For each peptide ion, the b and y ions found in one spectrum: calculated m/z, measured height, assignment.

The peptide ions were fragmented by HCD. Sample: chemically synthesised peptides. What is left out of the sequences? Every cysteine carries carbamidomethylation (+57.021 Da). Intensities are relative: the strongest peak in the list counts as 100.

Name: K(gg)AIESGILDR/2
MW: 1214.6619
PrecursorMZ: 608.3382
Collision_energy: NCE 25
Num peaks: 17
175.12 9 y(1)
290.15 7 y(2)
314.18 39 b(2)
403.23 13 y(3)
427.27 51 b(3)
516.31 2 y(4)
556.31 19 b(4)
573.34 15 y(5)
643.34 8 b(5)
660.37 39 y(6)
700.36 2 b(6)
789.41 74 y(7)
813.45 10 b(7)
902.49 100 y(8)
926.53 4 b(8)
973.53 23 y(9)
1041.56 5 b(9)

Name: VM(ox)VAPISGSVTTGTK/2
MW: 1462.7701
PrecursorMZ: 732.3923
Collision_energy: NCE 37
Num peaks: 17
147.11 2 y(1)
247.11 100 b(2)
248.16 2 y(2)
305.18 5 y(3)
346.18 49 b(3)
406.23 9 y(4)
417.22 6 b(4)
507.28 18 y(5)
524.29 2 y(11)++
606.35 5 y(6)
693.38 3 y(7)
750.40 7 y(8)
837.43 16 y(9)
950.52 3 y(10)
1047.57 35 y(11)
1118.61 7 y(12)
1217.67 4 y(13)

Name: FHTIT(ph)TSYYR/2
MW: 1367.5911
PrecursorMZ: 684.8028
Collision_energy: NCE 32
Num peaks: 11
175.12 7 y(1)
285.13 100 b(2)
338.18 3 y(2)
386.18 18 b(3)
499.27 2 b(4)
501.25 4 y(3)
588.28 7 y(4)
611.27 8 y(9)++
689.33 17 y(5)
983.42 2 y(7)
1084.47 14 y(8)

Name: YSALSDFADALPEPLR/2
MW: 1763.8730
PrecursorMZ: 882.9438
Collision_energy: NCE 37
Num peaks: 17
175.12 23 y(1)
251.10 19 b(2)
322.14 23 b(3)
385.26 67 y(3)
435.22 6 b(4)
514.30 4 y(4)
611.35 100 y(5)
724.44 28 y(6)
795.47 100 y(7)
910.50 42 y(8)
981.54 47 y(9)
1128.60 53 y(10)
1243.63 34 y(11)
1330.66 74 y(12)
1443.75 13 y(13)
1514.78 7 y(14)
1601.82 2 y(15)

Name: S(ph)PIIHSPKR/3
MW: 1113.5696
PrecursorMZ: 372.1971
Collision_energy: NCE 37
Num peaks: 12
175.12 73 y(1)
200.64 14 y(3)++
244.15 9 y(4)++
303.21 16 y(2)
312.68 68 y(5)++
369.22 16 y(6)++
400.27 72 y(3)
425.77 4 y(7)++
487.30 100 y(4)
624.36 68 y(5)
737.44 26 y(6)
850.53 6 y(7)

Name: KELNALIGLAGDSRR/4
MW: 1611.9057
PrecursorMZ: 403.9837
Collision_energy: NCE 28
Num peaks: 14
175.12 4 y(1)
209.63 7 y(3)++
295.65 2 y(5)++
315.51 2 y(9)+++
331.17 10 y(6)++
371.23 2 b(3)
387.71 10 y(7)++
416.23 100 y(8)++
418.25 3 y(3)
472.77 82 y(9)++
485.27 4 b(4)
529.31 4 y(10)++
556.31 32 b(5)
669.39 17 b(6)

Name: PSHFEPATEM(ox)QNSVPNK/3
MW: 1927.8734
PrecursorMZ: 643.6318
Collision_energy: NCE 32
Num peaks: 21
147.11 11 y(1)
261.16 14 y(2)
322.15 3 b(3)
348.16 12 b(6)++
358.21 100 y(3)
434.20 3 b(8)++
469.22 4 b(4)
498.72 4 b(9)++
544.31 8 y(5)
572.24 3 b(10)++
598.26 37 b(5)
636.27 3 b(11)++
658.35 13 y(6)
693.29 7 b(12)++
736.81 4 b(13)++
766.35 14 b(7)
786.41 7 y(7)
867.40 12 b(8)
933.45 4 y(8)
996.44 11 b(9)
1143.48 3 b(10)

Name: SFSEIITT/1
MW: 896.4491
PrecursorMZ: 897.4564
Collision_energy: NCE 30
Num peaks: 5
221.11 15 y(2)
235.11 46 b(2)
322.14 25 b(3)
451.18 100 b(4)
564.27 51 b(5)

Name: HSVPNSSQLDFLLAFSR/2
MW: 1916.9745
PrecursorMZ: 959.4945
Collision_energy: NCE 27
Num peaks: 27
175.12 4 y(1)
225.10 59 b(2)
262.15 4 y(2)
324.17 71 b(3)
409.22 6 y(3)
480.26 9 y(4)
535.26 2 b(5)
593.34 4 y(5)
622.29 2 b(6)
706.42 4 y(6)
797.91 23 y(14)++
847.45 18 y(15)++
853.49 15 y(7)
968.52 7 y(8)
1065.50 7 b(10)
1081.60 4 y(9)
1209.66 5 y(10)
1212.56 2 b(11)
1296.69 7 y(11)
1325.65 2 b(12)
1383.73 5 y(12)
1438.73 3 b(13)
1497.77 3 y(13)
1594.82 100 y(14)
1656.84 1 b(15)
1693.89 11 y(15)
1780.92 5 y(16)

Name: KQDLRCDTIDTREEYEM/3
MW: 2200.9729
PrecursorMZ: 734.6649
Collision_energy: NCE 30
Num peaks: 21
150.06 86 y(1)
257.16 5 b(2)
279.10 12 y(2)
372.19 14 b(3)
458.72 36 b(7)++
509.24 20 b(8)++
565.78 14 b(9)++
623.30 29 b(10)++
751.87 9 b(12)++
816.39 9 b(13)++
859.36 7 y(13)++
880.92 59 b(14)++
915.90 82 y(14)++
957.40 70 y(7)
962.45 48 b(15)++
973.42 87 y(15)++
1026.97 93 b(16)++
1037.45 100 y(16)++
1072.43 34 y(8)
1245.59 14 b(10)
1286.56 16 y(10)

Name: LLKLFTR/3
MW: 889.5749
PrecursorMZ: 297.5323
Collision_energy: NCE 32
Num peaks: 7
175.12 27 y(1)
276.17 14 y(2)
332.71 4 y(5)++
355.27 3 b(3)
423.24 41 y(3)
536.32 100 y(4)
664.41 18 y(5)

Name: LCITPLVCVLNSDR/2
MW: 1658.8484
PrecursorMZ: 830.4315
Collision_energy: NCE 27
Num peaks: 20
175.12 2 y(1)
274.12 51 b(2)
377.18 2 y(3)
387.21 18 b(3)
488.25 23 b(4)
491.22 5 y(4)
585.31 1 b(5)
586.81 20 y(10)++
604.30 4 y(5)
637.33 9 y(11)++
698.39 1 b(6)
703.37 3 y(6)
773.89 1 y(13)++
797.46 3 b(7)
863.40 19 y(7)
962.47 11 y(8)
1075.56 4 y(9)
1172.61 100 y(10)
1273.66 34 y(11)
1386.74 21 y(12)

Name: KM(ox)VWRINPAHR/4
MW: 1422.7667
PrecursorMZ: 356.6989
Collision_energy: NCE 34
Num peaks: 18
156.59 8 y(2)++
175.12 65 y(1)
240.64 13 y(4)++
276.14 2 b(2)
312.18 100 y(2)
359.20 12 b(5)++
383.21 29 y(3)
383.55 1 y(9)+++
415.74 4 b(6)++
432.25 34 y(7)++
472.76 38 b(7)++
480.27 21 y(4)
521.29 1 b(8)++
525.29 41 y(8)++
561.29 1 b(4)
574.83 9 y(9)++
594.31 3 y(5)
707.39 3 y(6)

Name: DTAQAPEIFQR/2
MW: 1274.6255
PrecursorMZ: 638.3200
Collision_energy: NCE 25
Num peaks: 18
175.12 2 y(1)
217.08 8 b(2)
288.12 6 b(3)
303.18 3 y(2)
395.22 7 y(6)++
416.18 12 b(4)
430.73 2 y(7)++
450.25 8 y(3)
487.21 23 b(5)
494.76 3 y(8)++
530.28 3 y(9)++
563.33 3 y(4)
692.37 2 y(5)
789.43 100 y(6)
826.39 1 b(8)
860.46 40 y(7)
988.52 9 y(8)
1059.56 3 y(9)